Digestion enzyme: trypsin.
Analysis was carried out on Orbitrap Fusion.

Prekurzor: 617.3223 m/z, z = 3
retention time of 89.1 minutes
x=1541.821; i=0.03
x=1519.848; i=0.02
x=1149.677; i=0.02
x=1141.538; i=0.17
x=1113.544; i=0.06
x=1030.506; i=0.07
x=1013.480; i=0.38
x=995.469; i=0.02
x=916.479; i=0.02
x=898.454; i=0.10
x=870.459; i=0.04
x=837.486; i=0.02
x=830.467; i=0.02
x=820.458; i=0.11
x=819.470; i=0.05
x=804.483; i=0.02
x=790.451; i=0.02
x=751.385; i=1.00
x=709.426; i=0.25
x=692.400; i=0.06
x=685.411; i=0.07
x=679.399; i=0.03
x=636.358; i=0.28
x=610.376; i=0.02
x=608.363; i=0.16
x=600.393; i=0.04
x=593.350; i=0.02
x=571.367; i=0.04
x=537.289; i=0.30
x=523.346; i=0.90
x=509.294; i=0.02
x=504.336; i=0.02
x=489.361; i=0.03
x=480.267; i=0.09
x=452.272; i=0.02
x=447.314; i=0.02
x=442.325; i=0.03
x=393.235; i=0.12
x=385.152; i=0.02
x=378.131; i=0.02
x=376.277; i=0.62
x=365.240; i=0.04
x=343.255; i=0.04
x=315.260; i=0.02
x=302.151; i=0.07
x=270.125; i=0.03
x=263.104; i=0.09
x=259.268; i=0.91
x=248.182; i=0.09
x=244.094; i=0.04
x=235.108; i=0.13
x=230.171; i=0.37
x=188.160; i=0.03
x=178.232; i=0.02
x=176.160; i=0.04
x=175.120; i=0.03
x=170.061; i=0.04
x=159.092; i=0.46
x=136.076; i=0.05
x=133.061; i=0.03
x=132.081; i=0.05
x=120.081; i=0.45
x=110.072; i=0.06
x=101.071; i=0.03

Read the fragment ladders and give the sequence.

Precursor m/z 617.3223 at 3+ works out to 1848.945 Da neutral mass.

For the y series, read from the C-terminus and start from water plus a proton (19.018):
y1 376.277: +357.259 = K(+229.16)
y2 523.346: +147.069 = F
y3 709.426: +186.080 = W
y4 837.486: +128.060 = Q
From the final y ion to the full peptide (MH+): 1012.47 = a gap of unknown composition

b series, read from the N-terminus, beginning at a proton (1.007):
b1 393.235: +392.228 = Y with the terminal +229.16
b2 480.267: +87.032 = S
b3 537.289: +57.022 = G
b4 636.358: +99.069 = V
b5 751.385: +115.027 = D
b6 898.454: +147.069 = F
b7 1013.480: +115.026 = D
b8 1141.538: +128.058 = Q
End of the b ladder to MH+ - H2O: 690.40 = a gap of unknown composition

The matched peptide is [TMT6plex]-YSGVDFDQWFK[TMT6plex], calculated mass 1848.945 Da.

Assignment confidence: 0.99
Peak assignments: 101.071 Imm-Q, 120.081 Imm-F, 136.076 Imm-Y, 159.092 Imm-W, 230.171 whole tag, 235.108 int(DF-CO), 244.094 int(DQ), 263.104 int(DF), 365.240 a(1), 376.277 y(1), 378.131 int(DFD), 393.235 b(1), 452.272 a(2), 480.267 b(2), 509.294 a(3), 523.346 y(2), 537.289 b(3), 608.363 a(4), 636.358 b(4), 692.400 y(3)-NH3, 709.426 y(3), 751.385 b(5), 819.470 y(4)-H2O, 820.458 y(4)-NH3, 837.486 y(4), 870.459 a(6), 898.454 b(6), 995.469 b(7)-H2O, 1013.480 b(7), 1113.544 a(8), 1141.538 b(8)